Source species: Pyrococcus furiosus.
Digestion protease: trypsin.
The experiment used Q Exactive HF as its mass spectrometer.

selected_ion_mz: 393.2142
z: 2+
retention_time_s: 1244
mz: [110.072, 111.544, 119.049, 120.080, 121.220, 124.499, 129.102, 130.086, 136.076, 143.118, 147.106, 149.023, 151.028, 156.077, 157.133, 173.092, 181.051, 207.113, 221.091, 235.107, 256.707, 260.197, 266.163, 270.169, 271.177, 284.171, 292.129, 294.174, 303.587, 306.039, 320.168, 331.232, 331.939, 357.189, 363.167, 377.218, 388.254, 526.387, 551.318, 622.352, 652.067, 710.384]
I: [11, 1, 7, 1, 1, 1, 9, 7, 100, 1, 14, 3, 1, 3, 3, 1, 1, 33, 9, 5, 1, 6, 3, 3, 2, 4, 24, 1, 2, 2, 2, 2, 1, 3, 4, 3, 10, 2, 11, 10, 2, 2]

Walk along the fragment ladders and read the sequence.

Converting the precursor at m/z 393.2142 (2+) to neutral mass gives 784.414 Da.

Reading the y ions from the C-terminus, with water plus a proton (19.018) as the start:
y2 260.197: +241.179 = a gap (could be K + L/I, in either order)
y3 331.232: +71.035 = A
y4 388.254: +57.022 = G
y5 551.318: +163.064 = Y
y6 622.352: +71.034 = A
Beyond the last y ion, up to the whole peptide (MH+): 163.07 = Y

So far the sequence reads YAYGA[gap 241.179], with masses in place of the unread parts.

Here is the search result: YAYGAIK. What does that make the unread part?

IK weighs 241.179, for the gap of 241.179.
Total: 784.412 Da calculated, 784.414 Da from the precursor.

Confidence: 0.99
Identified fragments: 129.102 is y(1)-H2O; 130.086 is y(1)-NH3; 136.076 is immonium Y; 207.113 is a(2); 221.091 is YG internal; 235.107 is b(2); 260.197 is y(2); 292.129 is AYG internal; 331.232 is y(3); 363.167 is AYGA internal; 388.254 is y(4); 551.318 is y(5); 622.352 is y(6)